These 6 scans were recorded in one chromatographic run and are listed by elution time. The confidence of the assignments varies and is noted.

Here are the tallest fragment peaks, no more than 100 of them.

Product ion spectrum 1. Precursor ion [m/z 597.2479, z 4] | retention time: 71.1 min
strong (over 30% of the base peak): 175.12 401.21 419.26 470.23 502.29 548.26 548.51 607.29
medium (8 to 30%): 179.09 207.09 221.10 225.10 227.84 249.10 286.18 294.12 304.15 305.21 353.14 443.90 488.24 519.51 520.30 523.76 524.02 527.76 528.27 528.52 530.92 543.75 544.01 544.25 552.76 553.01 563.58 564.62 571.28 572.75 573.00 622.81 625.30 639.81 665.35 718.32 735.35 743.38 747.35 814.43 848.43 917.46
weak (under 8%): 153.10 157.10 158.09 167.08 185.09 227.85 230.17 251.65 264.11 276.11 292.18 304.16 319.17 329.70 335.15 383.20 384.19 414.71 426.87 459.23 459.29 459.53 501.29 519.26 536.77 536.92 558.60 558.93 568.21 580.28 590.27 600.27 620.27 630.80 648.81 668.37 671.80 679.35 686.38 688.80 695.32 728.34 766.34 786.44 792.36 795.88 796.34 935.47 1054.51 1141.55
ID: [+304.2071]-NT[+79.9663]PSQHS[+79.9663]HSIQHS[+79.9663]PER [high, 90%]
Matched intensity: 42%
Cleavages seen: 7 of 15
Ions assigned: 158.09 (y1-NH3) | 175.12 (y1) | 304.15 (y5-H3PO4(2+)) | 304.16 (y2) | 305.21 (whole tag) | 353.14 (y5(2+)) | 383.20 (y3-H2O) | 384.19 (y3-NH3) | 401.21 (y3) | 419.26 (b1) | 470.23 (y4-H3PO4) | 502.29 (b2-H3PO4) | 536.77 (y9-H3PO4(2+)) | 568.21 (y4) | 572.75 (precursor-H3PO4(4+)) | 573.00 (precursor-H3PO4(4+) iso1) | 600.27 (b2) | 607.29 (y5-H3PO4) | 620.27 (y10-H3PO4(2+)) | 671.80 (b9-H3PO4(2+)) | 686.38 (b4-H3PO4) | 688.80 (y11-H3PO4(2+)) | 728.34 (b10-H3PO4(2+)) | 735.35 (y6-H3PO4) | 766.34 (b4-H2O) | 792.36 (b11-H3PO4(2+)) | 796.34 (y13-H3PO4(2+)) | 814.43 (b5-H3PO4) | 848.43 (y7-H3PO4) | 935.47 (y8-H3PO4)

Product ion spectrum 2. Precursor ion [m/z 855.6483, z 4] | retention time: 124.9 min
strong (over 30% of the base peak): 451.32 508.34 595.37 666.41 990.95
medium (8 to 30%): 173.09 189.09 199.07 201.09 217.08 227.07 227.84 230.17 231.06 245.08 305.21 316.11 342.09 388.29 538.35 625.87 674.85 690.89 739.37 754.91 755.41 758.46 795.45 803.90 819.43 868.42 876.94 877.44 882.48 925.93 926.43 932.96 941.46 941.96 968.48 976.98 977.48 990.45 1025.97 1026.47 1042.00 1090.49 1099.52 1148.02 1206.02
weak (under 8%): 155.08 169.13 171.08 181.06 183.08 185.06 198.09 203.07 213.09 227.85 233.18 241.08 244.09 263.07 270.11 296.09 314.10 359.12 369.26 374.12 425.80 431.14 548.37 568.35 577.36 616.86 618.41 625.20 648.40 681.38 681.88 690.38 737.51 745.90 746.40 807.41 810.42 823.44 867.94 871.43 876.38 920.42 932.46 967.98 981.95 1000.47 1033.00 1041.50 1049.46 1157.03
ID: [+304.2071]-K[+304.2071]LSS[+79.9663]EDEEEDEAEDDQSEASGK[+304.2071] [low, 55%]; else [+304.2071]-K[+304.2071]LS[+79.9663]SEDEEEDEAEDDQSEASGK[+304.2071] [low, 45%]
Positional isomers that this scan does not fully resolve.
Ions assigned under the best match: 173.09 (int. EA-CO) | 183.08 (int. EA-H2O) | 189.09 (int. SE-CO) | 199.07 (int. SE-H2O) | 201.09 (int. EA) | 203.07 (int. DD-CO) | 217.08 (int. SE) | 227.07 (int. ED-H2O) | 231.06 (int. DD) | 244.09 (int. DQ) | 245.08 (int. ED) | 305.21 (whole tag) | 316.11 (int. DEA) | 359.12 (int. DDQ) | 369.26 (b1(2+)) | 374.12 (int. EDE) | 425.80 (b2(2+)) | 431.14 (int. AEDD) | 451.32 (y1) | 508.34 (y2) | 568.35 (b5-H3PO4(2+)) | 577.36 (y3-H2O) | 595.37 (y3) | 625.87 (b6-H3PO4(2+)) | 648.40 (y4-H2O) | 666.41 (y4) | 674.85 (b6(2+)) | 690.38 (b7-H3PO4(2+)) | 690.89 (b7-H3PO4(2+) iso1) | 737.51 (b1) | 739.37 (b7(2+)) | 754.91 (b8-H3PO4(2+)) | 755.41 (b8-H3PO4(2+) iso1) | 795.45 (y5) | 803.90 (b8(2+)) | 819.43 (b9-H3PO4(2+)) | 868.42 (b9(2+)) | 876.94 (b10-H3PO4(2+)) | 877.44 (b10-H3PO4(2+) iso1) | 882.48 (y6) | 925.93 (b10(2+)) | 926.43 (b10(2+) iso1) | 941.46 (b11-H3PO4(2+)) | 941.96 (b11-H3PO4(2+) iso1) | 976.98 (b12-H3PO4(2+)) | 977.48 (b12-H3PO4(2+) iso1) | 990.45 (b11(2+)) | 990.95 (b11(2+) iso1) | 1025.97 (b12(2+)) | 1026.47 (b12(2+) iso1) | 1041.50 (b13-H3PO4(2+)) | 1042.00 (b13-H3PO4(2+) iso1) | 1090.49 (b13(2+))

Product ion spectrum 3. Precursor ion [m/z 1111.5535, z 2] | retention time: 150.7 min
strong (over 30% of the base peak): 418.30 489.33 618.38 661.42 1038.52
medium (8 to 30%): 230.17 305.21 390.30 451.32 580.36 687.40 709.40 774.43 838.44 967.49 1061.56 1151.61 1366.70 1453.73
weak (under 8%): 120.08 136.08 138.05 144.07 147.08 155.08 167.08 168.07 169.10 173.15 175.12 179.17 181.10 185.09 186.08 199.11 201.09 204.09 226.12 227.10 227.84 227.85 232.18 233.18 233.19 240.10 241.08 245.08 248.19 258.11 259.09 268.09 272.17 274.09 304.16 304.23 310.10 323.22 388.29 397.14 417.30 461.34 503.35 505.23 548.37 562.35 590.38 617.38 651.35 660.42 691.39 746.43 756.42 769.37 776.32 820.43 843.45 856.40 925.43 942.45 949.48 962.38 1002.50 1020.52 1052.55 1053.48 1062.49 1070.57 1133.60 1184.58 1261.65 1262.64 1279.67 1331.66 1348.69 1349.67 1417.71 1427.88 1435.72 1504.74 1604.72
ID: [+304.2071]-IAEC[+47.9847]SSQLAEEEEK[+304.2071] [high, 90%]
Matched intensity: 69%
Cleavages seen: 13 of 13
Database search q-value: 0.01
Ions assigned: 201.09 (int. AE) | 241.08 (int. EE-H2O) | 259.09 (int. EE) | 305.21 (whole tag) | 390.30 (a1) | 418.30 (b1) | 451.32 (y1) | 461.34 (a2) | 489.33 (b2) | 562.35 (y2-H2O) | 580.36 (y2) | 590.38 (a3) | 618.38 (b3) | 691.39 (y3-H2O) | 709.40 (y3) | 769.37 (b4) | 820.43 (y4-H2O) | 838.44 (y4) | 856.40 (b5) | 925.43 (b6-H2O) | 949.48 (y5-H2O) | 967.49 (y5) | 1020.52 (y6-H2O) | 1038.52 (y6) | 1053.48 (b7-H2O) | 1133.60 (y7-H2O) | 1151.61 (y7) | 1184.58 (b8) | 1261.65 (y8-H2O) | 1262.64 (y8-NH3) | 1279.67 (y8) | 1348.69 (y9-H2O) | 1349.67 (y9-NH3) | 1366.70 (y9) | 1435.72 (y10-H2O) | 1453.73 (y10) | 1604.72 (y11)

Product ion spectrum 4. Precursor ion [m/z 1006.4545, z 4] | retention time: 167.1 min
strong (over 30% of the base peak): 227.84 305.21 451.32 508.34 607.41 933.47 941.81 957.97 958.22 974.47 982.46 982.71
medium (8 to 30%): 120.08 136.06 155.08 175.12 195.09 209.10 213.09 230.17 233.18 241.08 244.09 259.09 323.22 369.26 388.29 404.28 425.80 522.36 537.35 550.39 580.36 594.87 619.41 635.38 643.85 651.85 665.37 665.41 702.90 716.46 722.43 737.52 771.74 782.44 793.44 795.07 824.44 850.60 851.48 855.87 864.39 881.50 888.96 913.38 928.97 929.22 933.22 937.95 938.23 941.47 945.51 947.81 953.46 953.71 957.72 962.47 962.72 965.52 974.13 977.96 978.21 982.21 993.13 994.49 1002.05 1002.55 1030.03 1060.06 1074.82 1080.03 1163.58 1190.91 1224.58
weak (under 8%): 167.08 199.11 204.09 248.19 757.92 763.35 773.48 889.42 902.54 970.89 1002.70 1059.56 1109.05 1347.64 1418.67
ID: [+304.2071]-K[+304.2071]LPGS[+79.9663]DSENEELLNGHAS[+79.9663]DS[+79.9663]ENEDVGK[+304.2071] [high, 95%]
Matched intensity: 29%
Cleavages seen: 11 of 26
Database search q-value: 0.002
Ions assigned: 305.21 (whole tag) | 369.26 (b1(2+)) | 425.80 (b2(2+)) | 451.32 (y1) | 508.34 (y2) | 537.35 (b5-H3PO4(2+)) | 594.87 (b6-H3PO4(2+)) | 607.41 (y3) | 643.85 (b6(2+)) | 702.90 (b8-H3PO4(2+)) | 722.43 (y4) | 737.52 (b1) | 824.44 (b10-H3PO4(2+)) | 850.60 (b2) | 851.48 (y5) | 855.87 (y13-H3PO4(2+)) | 888.96 (b11-H3PO4(2+)) | 937.95 (b11(2+)) | 945.51 (b12-H3PO4(2+)) | 965.52 (y6) | 994.49 (b12(2+)) | 1002.05 (b13-H3PO4(2+)) | 1002.55 (b13-H3PO4(2+) iso1) | 1163.58 (y8-H3PO4)

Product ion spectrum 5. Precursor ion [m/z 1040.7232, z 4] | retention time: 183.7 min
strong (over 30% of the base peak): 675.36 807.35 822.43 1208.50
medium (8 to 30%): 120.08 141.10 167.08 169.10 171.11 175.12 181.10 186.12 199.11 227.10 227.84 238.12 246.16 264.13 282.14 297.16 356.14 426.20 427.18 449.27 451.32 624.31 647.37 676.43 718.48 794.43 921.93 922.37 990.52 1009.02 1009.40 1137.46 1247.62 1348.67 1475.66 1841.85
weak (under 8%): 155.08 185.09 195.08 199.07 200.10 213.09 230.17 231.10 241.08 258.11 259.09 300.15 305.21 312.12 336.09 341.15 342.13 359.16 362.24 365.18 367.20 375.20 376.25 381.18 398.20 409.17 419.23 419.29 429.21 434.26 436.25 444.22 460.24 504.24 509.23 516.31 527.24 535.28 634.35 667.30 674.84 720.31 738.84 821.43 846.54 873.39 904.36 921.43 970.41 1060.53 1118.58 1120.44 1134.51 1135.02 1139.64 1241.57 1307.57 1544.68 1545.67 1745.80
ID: [+304.2071]-GSPEFPAQETPTTFPEEAPT[+79.9663]VSPAVAQSN[+0.9840]SSEEEAR [high, 90%]
Matched intensity: 75%
Cleavages seen: 21 of 35
Ions assigned: 120.08 (F immonium) | 141.10 (int. PA-CO) | 167.08 (int. SP-H2O) | 169.10 (int. PA) | 171.11 (int. AV) | 175.12 (y1) | 181.10 (int. TP-H2O) | 185.09 (int. SP) | 199.11 (int. TP) | 200.10 (int. AQ) | 213.09 (int. ET-H2O) | 227.10 (int. PE) | 231.10 (int. ET) | 241.08 (int. EE-H2O) | 246.16 (y2) | 258.11 (int. QE) | 259.09 (int. EE) | 282.14 (int. TPT-H2O) | 297.16 (int. PAQ) | 300.15 (int. TPT) | 305.21 (whole tag) | 341.15 (int. QET-H2O) | 356.14 (int. PEE) | 359.16 (int. QET) | 362.24 (b1) | 375.20 (y3) | 426.20 (int. PAQE) | 427.18 (int. PEEA) | 444.22 (int. FPAQ) | 449.27 (b2) | 504.24 (y4) | 527.24 (int. PAQET) | 647.37 (a4) | 675.36 (b4) | 720.31 (y6) | 794.43 (a5) | 807.35 (y7) | 822.43 (b5) | 904.36 (y8-H2O) | 921.43 (y18-H3PO4(2+)) | 921.93 (y18-H3PO4(2+) iso1) | 922.37 (y8) | 970.41 (y18(2+)) | 990.52 (b7) | 1009.40 (y9) | 1118.58 (b8) | 1120.44 (y10-NH3) | 1134.51 (y22-H3PO4(2+)) | 1135.02 (y22-H3PO4(2+) iso1) | 1137.46 (y10) | 1208.50 (y11) | 1247.62 (b9) | 1307.57 (y12) | 1348.67 (b10) | 1475.66 (y14) | 1544.68 (y15-H2O) | 1545.67 (y15-NH3) | 1841.85 (y18-H3PO4)

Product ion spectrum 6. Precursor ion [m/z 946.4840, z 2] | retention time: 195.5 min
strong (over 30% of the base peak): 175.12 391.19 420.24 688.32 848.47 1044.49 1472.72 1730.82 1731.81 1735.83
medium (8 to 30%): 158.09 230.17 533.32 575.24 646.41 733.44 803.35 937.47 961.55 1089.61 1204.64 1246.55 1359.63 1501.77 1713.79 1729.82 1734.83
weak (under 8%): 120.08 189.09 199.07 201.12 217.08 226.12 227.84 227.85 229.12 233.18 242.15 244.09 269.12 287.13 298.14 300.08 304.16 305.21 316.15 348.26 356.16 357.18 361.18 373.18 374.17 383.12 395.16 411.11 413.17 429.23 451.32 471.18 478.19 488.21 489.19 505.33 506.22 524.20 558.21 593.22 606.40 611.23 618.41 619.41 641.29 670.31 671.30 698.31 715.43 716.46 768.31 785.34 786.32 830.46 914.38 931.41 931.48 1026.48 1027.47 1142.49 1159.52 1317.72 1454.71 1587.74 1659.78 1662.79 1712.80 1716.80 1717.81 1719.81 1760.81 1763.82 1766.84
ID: [+304.2071]-DLLSDLQDIS[-18.0106]DSER [high, 90%]
Matched intensity: 73%
Cleavages seen: 13 of 13
Ions assigned: 158.09 (y1-NH3) | 175.12 (y1) | 189.09 (int. SE-CO) | 199.07 (int. SE-H2O) | 201.12 (int. LS) | 217.08 (int. SE) | 229.12 (int. DL) | 242.15 (int. LQ) | 244.09 (int. QD) | 287.13 (y2-NH3) | 298.14 (int. DIS[-18.0106]) | 304.16 (y2) | 305.21 (whole tag) | 316.15 (int. LSD) | 357.18 (int. DLQ) | 373.18 (y3-H2O) | 374.17 (y3-NH3) | 391.19 (y3) | 413.17 (int. DIS[-18.0106]D) | 420.24 (b1) | 429.23 (int. LLSD) | 488.21 (y4-H2O) | 489.19 (y4-NH3) | 505.33 (a2) | 506.22 (y4) | 533.32 (b2) | 558.21 (y5-NH3) | 575.24 (y5) | 618.41 (a3) | 646.41 (b3) | 670.31 (y6-H2O) | 671.30 (y6-NH3) | 688.32 (y6) | 715.43 (b4-H2O) | 733.44 (b4) | 785.34 (y7-H2O) | 786.32 (y7-NH3) | 803.35 (y7) | 830.46 (b5-H2O) | 848.47 (b5) | 914.38 (y8-NH3) | 931.41 (y8) | 937.47 (precursor-H2O(2+)) | 961.55 (b6) | 1026.48 (y9-H2O) | 1027.47 (y9-NH3) | 1044.49 (y9) | 1089.61 (b7) | 1142.49 (y10-NH3) | 1159.52 (y10) | 1204.64 (b8) | 1246.55 (y11) | 1317.72 (b9) | 1359.63 (y12) | 1454.71 (y13-H2O) | 1472.72 (y13) | 1501.77 (b11)

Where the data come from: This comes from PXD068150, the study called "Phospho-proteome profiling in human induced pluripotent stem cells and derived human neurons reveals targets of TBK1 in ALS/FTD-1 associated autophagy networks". This sample is of Homo sapiens origin. The study identifies TBK1 phosphorylation targets linked to ALS/FTD by comparing isogenic induced pluripotent stem cell lines with different TBK1 genotypes, both as proliferating stem cells and as induced excitatory neurons. Samples were multiplexed with TMTpro 18-plex labels and analysed by phosphoproteomics normalised to protein abundance. The protease here was trypsin. The fragments were produced by HCD.